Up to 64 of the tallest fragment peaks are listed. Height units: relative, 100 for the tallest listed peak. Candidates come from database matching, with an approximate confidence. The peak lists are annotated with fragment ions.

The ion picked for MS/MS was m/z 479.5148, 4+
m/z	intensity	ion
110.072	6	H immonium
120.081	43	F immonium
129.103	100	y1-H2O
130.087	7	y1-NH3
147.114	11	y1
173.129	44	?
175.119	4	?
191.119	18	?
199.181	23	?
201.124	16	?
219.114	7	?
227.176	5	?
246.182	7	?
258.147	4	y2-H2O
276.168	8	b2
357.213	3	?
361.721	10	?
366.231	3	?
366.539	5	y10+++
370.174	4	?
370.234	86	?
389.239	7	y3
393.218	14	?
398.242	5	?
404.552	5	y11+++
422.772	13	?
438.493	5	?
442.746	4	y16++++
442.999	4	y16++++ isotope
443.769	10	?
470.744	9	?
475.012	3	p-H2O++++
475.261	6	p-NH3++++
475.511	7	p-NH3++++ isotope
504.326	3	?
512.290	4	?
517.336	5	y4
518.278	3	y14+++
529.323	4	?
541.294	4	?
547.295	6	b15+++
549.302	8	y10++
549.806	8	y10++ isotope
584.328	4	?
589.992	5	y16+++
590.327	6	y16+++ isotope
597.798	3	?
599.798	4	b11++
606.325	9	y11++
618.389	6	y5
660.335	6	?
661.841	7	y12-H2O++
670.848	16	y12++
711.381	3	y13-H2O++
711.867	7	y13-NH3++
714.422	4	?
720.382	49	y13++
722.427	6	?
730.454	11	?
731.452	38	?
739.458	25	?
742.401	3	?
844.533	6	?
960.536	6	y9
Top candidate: FKSLVENHGGEVTKLEK (very strong)
Chemical formula: C85H139N23O27
Calculated monoisotopic mass: 1914.0211 Da
Error: +4.7 ppm
Source protein: Small ribosomal subunit protein bS6 (rpsF, A0A1M6D3X8)
Residues: 26-42

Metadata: The origin of the sample is Desulfofundulus sp. TPOSR. Conditions of this sample: strain: TPOSR (DSM 110707); genome: GCF_011393055.1; material: cells; treatment: lactate (20 mM) as electron donor; time: mid-exponential phase. Proteins were cut into peptides with trypsin. The instrument was Orbitrap Exploris 480, and the fragmentation method was HCD.